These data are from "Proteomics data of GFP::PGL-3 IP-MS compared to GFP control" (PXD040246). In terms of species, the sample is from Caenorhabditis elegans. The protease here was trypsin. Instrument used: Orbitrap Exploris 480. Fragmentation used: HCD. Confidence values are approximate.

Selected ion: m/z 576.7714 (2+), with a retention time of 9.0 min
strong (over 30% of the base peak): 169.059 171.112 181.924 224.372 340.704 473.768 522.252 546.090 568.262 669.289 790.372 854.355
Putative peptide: LGQGQM[Oxidation]SGSGSK, probability 90%
Modifications: oxidation on M6; Molecular formula: C44H77N15O19S; Monoisotopic mass: 1151.5241 Da; Precursor mass error: +3.6 ppm; Matched intensity: 57%; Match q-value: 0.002; Protein: RNA polymerase-associated protein RTF1 homolog (rtfo-1, G5EBY0); Protein positions: 288-299; Species: Caenorhabditis elegans; Measured neutral mass: 1151.528 Da
Fragment assignments: y6 (522.252), y7 (669.289), y9 (854.355), b2 (171.112), y9-CH4SO (790.372), precursor-NH3^2+ (568.262)